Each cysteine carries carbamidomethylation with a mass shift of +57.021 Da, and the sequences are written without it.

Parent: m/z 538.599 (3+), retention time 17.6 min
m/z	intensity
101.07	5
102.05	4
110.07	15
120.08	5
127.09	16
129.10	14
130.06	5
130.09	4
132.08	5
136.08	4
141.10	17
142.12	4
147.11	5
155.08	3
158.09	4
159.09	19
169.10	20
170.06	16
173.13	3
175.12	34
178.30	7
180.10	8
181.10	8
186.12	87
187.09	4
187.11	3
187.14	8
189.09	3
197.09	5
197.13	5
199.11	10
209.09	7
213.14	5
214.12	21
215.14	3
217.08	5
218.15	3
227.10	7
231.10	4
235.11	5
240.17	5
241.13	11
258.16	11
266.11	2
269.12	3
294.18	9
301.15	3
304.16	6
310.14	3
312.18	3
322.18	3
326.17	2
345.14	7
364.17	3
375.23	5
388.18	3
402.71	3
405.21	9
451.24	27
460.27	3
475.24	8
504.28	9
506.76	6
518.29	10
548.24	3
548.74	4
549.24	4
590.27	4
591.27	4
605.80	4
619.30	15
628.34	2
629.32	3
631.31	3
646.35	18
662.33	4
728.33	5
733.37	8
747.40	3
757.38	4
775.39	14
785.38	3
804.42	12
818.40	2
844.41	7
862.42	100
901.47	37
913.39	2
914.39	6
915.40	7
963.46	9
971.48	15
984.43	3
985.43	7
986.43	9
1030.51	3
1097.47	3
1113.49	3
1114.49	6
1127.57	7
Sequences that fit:
  EPIM(ox)PEPGKDETVR, 99%
Elemental formula: C68H112N18O25S; Intensity explained: 22%; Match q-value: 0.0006; Protein match: LIM zinc-binding domain-containing protein (O3P69_003595, A0AAW0UI10); Residues: 536-549; Protein's organism: Scylla paramamosain; Measured neutral mass: 1612.775 Da; Residues the ladder does not order: E1-P2, I3-M4, T12-V13
Fragment matches:
a1	102.05
y1-NH3	158.09
y1	175.12
a2	199.11
b2-H2O	209.09
b2	227.10
y5-H2O++	301.15
b3-H2O	322.18
y3	375.23
y7++	402.71
y8++	451.24
y4	504.28
y9-H2O++	506.76
y5	619.30
y6	747.40
y7	804.42
y8	901.47
y9	1030.51
y10	1127.57
Likely interfering peptide: NVSEQLTER, charge 2, m/z 538.27; its peaks: b2 214.12, y2 304.16, y3 405.21, y4 518.29, y5 646.35, y6 775.39, y7 862.42

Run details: Source organism: Scylla paramamosain. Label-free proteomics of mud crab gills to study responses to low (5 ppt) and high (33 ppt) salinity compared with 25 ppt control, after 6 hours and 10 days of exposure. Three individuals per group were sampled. Digest: trypsin. Measured on Orbitrap Fusion Lumos (HCD).